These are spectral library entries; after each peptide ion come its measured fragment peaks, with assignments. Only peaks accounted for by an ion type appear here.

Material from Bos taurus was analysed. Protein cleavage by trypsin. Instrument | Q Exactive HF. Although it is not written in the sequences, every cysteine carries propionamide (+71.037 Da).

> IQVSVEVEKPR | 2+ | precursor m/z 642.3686
102.055/0.06[imm. E] 175.120/0.07[y1] 187.107/0.04[internal VS] 200.139/0.05[internal QV-CO] 214.158/0.04[a2] 225.123/0.17[b2-NH3]
228.133/0.04[internal QV] 242.150/1.00[b2] 272.171/0.12[y2] 341.218/0.16[b3] 400.266/0.11[y3] 410.241/0.07[b4-H2O]
428.248/0.04[b4] 521.799/0.14[y9++] 529.308/0.08[y4] 576.820/0.11[y10-H2O++] 577.312/0.16[y10-NH3++] 585.830/0.08[y10++]
628.377/0.13[y5] 739.417/0.04[y6-H2O] 757.422/0.29[y6] 856.480/0.13[y7] 943.520/0.54[y8] 1042.589/0.72[y9]
How sure: very high, 99%